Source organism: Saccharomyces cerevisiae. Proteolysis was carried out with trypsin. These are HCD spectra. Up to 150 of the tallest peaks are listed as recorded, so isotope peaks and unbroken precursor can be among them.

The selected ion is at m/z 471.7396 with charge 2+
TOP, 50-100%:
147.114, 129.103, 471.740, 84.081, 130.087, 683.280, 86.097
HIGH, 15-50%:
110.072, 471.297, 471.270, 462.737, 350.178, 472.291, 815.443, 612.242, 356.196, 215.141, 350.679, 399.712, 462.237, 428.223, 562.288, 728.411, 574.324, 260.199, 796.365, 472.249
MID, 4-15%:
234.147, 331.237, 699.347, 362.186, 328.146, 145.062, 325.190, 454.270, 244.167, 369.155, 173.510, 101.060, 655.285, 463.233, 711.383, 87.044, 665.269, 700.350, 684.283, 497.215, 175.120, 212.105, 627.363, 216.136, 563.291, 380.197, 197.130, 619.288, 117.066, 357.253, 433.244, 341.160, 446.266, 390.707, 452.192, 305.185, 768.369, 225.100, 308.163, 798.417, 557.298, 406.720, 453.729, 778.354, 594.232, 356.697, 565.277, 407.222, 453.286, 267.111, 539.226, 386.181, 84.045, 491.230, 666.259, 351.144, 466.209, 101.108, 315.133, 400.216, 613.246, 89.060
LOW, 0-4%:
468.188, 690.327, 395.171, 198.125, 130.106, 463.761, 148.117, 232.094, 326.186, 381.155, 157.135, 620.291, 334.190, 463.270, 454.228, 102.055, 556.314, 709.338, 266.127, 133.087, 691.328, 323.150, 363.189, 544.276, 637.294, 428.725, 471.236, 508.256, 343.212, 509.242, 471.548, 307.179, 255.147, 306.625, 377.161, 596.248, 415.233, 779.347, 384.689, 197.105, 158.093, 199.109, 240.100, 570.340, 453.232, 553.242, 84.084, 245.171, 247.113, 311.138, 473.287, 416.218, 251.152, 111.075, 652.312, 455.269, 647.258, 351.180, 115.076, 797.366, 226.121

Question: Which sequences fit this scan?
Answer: SGSHQDAIK (confidence 0.99)

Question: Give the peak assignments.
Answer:
- y_1, 147.114
- y_2, 260.199
- y_3, 331.237
- y_4, 446.266
- y_5, 574.324
- y_6, 711.383
- y_6++, 356.196
- y_7, 798.417
- y_7++, 399.712
- y_8++, 428.223
- b_2, 145.062
- b_3, 232.094
- b_4, 369.155
- b_5, 497.215
- b_6, 612.242
- b_6++, 306.625
- b_7, 683.280
- b_8, 796.365
- y_1-H2O, 129.103
- y_1-NH3, 130.087
- y_5-H2O, 556.314
- y_5-NH3, 557.298
- y_7-H2O++, 390.707
- b_4-H2O, 351.144
- b_6-H2O, 594.232
- b_7-H2O, 665.269
- b_7-NH3, 666.259
- b_8-H2O, 778.354
- a_2, 117.066
- a_4, 341.160
- a_7, 655.285
- a_8, 768.369
- parent-H2O++, 462.737
- parent++, 471.740
- SH-CO internal, 197.105
- SH internal, 225.100
- HQ internal, 266.127
- QDA internal, 315.133
- HQD internal, 381.155
- HQDA internal, 452.192
- SHQD internal, 468.188
- immonium Q-NH3, 84.045
- immonium K-NH3, 84.081
- immonium L/I, 86.097
- immonium K, 101.108
- immonium H, 110.072
- immonium H M+1, 111.075
- y_1-H2O M+1, 130.106
- y_1 M+1, 148.117
- y_6++ M+1, 356.697
- y_7++ M+1, 400.216
- y_8++ M+1, 428.725
- b_6 M+1, 613.246
- b_7 M+1, 684.283
- b_8 M+1, 797.366

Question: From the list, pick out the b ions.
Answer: b2, b3, b4, b5, b6, b7 and b8.

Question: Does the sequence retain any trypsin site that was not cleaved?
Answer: No, none.

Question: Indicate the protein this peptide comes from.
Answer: 2-isopropylmalate synthase 2, mitochondrial (LEU9, Q12166), residues 365 to 373 (not unique: other genes encoding it, 1).

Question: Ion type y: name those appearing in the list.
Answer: y1, y2, y3, y4, y5, y6, y7 and y8.